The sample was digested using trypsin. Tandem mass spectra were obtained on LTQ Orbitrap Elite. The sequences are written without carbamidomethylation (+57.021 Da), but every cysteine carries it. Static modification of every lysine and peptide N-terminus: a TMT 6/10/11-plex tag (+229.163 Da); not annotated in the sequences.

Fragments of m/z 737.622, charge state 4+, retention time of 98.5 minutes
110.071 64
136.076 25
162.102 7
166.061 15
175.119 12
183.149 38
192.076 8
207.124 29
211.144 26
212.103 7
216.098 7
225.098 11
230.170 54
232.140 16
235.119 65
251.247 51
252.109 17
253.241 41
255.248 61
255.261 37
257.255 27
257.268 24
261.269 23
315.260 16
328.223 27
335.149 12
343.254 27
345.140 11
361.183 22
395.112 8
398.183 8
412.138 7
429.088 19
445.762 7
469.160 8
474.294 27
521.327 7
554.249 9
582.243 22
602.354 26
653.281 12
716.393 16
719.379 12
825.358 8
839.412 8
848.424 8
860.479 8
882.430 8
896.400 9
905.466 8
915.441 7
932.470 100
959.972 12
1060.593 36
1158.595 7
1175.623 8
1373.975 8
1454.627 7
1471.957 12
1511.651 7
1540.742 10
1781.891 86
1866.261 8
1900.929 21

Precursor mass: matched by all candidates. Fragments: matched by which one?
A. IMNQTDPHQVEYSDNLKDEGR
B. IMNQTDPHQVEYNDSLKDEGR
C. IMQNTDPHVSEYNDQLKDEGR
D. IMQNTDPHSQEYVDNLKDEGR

D, that is, IMQNTDPHSQEYVDNLKDEGR.

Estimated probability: 0.99
Assignments: 110.071: Imm-H, 136.076: Imm-Y, 175.119: y1, 207.124: PH-28 internal, 216.098: NT internal, 225.098: HS internal, 230.170: cleaved tag, 232.140: y2, 235.119: PH internal, 315.260: a1, 343.254: b1, 345.140: SQE internal, 361.183: y3, 474.294: b2, 602.354: b3, 716.393: b4, 719.379: y10(2+), 839.412: y12-17(2+), 915.441: b6-17, 932.470: b6, 959.972: y14(2+), 1060.593: y7, 1158.595: y8-17, 1175.623: y8, 1781.891: y13, 1900.929: y14-18